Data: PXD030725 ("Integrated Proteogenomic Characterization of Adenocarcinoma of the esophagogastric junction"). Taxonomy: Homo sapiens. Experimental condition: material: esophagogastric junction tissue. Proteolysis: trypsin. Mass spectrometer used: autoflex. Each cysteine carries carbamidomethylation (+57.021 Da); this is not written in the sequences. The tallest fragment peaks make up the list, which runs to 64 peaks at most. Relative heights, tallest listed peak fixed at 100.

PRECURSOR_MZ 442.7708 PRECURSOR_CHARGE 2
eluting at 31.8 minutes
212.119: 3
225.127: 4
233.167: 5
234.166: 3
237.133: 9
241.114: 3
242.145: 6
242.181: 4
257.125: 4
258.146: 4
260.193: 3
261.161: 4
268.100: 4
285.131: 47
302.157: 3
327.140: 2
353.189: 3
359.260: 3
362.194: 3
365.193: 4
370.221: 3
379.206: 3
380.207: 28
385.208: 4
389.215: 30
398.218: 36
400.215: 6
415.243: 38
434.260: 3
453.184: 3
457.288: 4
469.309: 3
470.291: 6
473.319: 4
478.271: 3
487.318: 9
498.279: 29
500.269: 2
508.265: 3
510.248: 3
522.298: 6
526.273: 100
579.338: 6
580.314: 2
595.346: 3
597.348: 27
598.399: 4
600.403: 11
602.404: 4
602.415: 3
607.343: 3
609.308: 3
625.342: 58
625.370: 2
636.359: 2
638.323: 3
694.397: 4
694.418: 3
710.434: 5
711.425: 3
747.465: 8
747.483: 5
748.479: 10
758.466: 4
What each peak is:
| m/z | ion |
|---|---|
| 260.193 | y2 |
| 359.260 | y3 |
| 487.318 | y4 |
| 600.403 | y5 |
| 747.483 | y6 |
| 285.131 | b2 |
| 398.218 | b3 |
| 526.273 | b4 |
| 625.342 | b5 |
| 469.309 | y4-H2O |
| 470.291 | y4-NH3 |
| 380.207 | b3-H2O |
| 508.265 | b4-H2O |
| 607.343 | b5-H2O |
| 370.221 | a3 |
| 498.279 | a4 |
| 597.348 | a5 |
| 434.260 | precursor-NH3^2+ |
| 389.215 | internal-FLQ |
Likeliest peptide: HFLQVLK
How sure: 95%
Runners-up: none close
Modifications: none | Elemental formula: C43H69N11O9 | Precursor mass error: -1.0 ppm | Explained intensity: 66% | Cleavages seen: 5 of 6 | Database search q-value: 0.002 | Protein's organism: Homo sapiens | Observed mass: 883.527 Da | Residues whose order the peaks leave open: L6-K7